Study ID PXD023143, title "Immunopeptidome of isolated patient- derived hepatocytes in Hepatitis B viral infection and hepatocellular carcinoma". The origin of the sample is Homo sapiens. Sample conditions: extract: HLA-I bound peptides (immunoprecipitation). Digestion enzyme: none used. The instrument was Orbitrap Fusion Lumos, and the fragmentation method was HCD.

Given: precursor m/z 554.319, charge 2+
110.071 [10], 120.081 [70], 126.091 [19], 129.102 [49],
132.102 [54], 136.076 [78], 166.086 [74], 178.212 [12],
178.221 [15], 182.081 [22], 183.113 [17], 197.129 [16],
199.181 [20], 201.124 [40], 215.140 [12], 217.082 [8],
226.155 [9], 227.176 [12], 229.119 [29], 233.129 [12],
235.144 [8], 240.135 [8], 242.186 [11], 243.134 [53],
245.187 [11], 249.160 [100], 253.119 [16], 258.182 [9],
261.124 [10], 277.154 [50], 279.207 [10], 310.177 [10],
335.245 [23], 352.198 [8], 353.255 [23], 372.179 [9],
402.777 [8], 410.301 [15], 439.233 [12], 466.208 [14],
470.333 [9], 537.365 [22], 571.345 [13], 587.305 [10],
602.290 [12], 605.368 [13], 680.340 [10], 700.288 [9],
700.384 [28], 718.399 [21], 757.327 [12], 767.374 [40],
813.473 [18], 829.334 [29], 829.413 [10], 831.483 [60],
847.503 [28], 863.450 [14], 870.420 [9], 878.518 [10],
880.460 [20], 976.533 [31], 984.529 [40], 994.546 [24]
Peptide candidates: {"LYLKSIEEL": "near certain, 99%"}
Mods: none; Chemical formula: C52H86N10O16; Matched intensity: 36%; From protein: Dihydropyrimidine dehydrogenase [NADP(+)] (DPYD, Q12882); Species: Homo sapiens; Measured neutral mass: 1106.623 Da; Order not fixed by the main ion series: K4-S5, I6-E8
Assignments: 249.160 [a2], 136.076 [immonium Y], 831.483 [y7], 132.102 [y1], 243.134 [y2-H2O], 277.154 [b2], 976.533 [b8], 700.384 [y6-H2O], 994.546 [y8], 718.399 [y6], 813.473 [y7-H2O], 605.368 [b5], 372.179 [y3-H2O]
Looks chimeric with: EVISTLHYF [z=2] - 166.086 [y1], 229.119 [b2], 466.208 [y3], 680.340 [y5], 767.374 [y6], 880.460 [y7]